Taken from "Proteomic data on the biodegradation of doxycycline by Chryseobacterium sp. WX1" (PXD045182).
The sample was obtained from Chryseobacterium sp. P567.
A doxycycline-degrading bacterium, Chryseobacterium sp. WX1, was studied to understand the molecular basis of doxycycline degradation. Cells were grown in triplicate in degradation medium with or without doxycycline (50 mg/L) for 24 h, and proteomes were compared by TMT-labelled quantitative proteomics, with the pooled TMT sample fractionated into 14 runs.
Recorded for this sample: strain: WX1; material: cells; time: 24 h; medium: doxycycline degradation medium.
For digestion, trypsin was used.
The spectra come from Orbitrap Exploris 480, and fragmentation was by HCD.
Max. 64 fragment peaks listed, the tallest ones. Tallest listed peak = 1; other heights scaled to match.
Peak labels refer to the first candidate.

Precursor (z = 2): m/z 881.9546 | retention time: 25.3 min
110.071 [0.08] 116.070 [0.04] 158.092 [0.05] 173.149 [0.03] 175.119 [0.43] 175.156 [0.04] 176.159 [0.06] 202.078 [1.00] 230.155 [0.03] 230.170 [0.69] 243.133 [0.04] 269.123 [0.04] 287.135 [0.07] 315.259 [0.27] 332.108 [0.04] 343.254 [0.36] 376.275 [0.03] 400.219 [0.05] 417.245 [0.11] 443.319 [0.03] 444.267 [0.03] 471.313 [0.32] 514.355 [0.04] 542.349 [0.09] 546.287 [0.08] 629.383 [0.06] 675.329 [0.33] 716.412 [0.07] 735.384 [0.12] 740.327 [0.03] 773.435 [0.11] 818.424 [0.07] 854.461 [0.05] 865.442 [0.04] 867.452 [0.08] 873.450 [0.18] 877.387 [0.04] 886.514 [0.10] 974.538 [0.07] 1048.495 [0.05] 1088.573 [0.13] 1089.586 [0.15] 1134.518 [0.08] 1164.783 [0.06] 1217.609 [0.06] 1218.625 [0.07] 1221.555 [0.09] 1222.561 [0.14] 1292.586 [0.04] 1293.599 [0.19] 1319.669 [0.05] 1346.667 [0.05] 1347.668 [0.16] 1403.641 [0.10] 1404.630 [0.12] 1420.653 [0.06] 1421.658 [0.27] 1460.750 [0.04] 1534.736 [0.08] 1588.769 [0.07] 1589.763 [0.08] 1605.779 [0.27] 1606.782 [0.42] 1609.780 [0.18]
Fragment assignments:
y(1)-NH3	158.092
y(1)	175.119
intact tag	230.170
int EI	243.133
y(2)-NH3	287.135
a(1)	315.259
int SDE	332.108
b(1)	343.254
y(3)-NH3	400.219
y(3)	417.245
a(2)	443.319
b(2)	471.313
a(3)	514.355
b(3)	542.349
y(4)	546.287
b(4)	629.383
y(5)	675.329
b(5)	716.412
b(6)	773.435
precursor-NH3^2	873.450
y(7)	877.387
b(7)	886.514
b(9)	1088.573
y(10)	1134.518
b(10)	1217.609
y(11)	1221.555
y(12)	1292.586
b(11)	1346.667
y(13)-NH3	1403.641
y(13)	1420.653
b(13)	1588.769
b(13) isotope	1589.763
Top candidate: [+229.1629]-IQASSGLSDEEIER, probability 99%
Modified residues: a TMT 6/10/11-plex tag on the N-terminus
Molecular formula: C70[13C]4H124N19[15N]O29
Share of listed intensity explained: 51%
Bonds covered: 11 of 13
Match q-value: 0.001
Precursor neutral mass: 1761.895 Da